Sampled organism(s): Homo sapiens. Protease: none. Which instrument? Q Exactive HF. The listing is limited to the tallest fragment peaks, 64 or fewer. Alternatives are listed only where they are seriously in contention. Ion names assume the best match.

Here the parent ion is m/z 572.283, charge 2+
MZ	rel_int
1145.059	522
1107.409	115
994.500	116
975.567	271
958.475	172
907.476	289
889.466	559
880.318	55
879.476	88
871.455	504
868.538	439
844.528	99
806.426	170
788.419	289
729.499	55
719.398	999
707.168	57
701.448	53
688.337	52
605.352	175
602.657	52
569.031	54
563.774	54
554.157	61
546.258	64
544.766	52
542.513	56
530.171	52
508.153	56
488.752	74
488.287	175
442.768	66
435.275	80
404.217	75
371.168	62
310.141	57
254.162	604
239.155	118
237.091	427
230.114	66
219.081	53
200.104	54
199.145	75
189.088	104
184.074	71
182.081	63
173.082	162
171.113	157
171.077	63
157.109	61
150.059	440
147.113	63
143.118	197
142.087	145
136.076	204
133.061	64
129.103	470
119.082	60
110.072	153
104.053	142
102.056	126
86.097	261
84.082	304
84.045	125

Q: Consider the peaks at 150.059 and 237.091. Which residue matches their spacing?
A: A gap of 87.032 fits serine (S), residue mass 87.032.

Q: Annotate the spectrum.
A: 86.097 L/I immonium, 104.053 M immonium, 110.072 H immonium, 150.059 y1, 171.077 int ST-H2O, 189.088 int ST, 219.081 y2-H2O, 237.091 y2, 254.162 b2, 488.752 b9-H2O++, 563.774 precursor-NH3++, 605.352 b5, 719.398 b6, 788.419 b7-H2O, 806.426 b7, 879.476 a8, 889.466 b8-H2O, 907.476 b8, 994.500 b9

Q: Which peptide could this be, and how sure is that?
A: RPHTLNSTSM
Match probability: 99%

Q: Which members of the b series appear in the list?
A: b2, b5, b6, b7, b8 and b9.

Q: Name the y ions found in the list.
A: y1 and y2.

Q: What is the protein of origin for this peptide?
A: Histone-lysine N-methyltransferase 2D (KMT2D, O14686), residues 5351 to 5360.

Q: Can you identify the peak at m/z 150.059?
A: m/z: 150.059 | Ion: y1 | Description: the last residue (M), charge 1+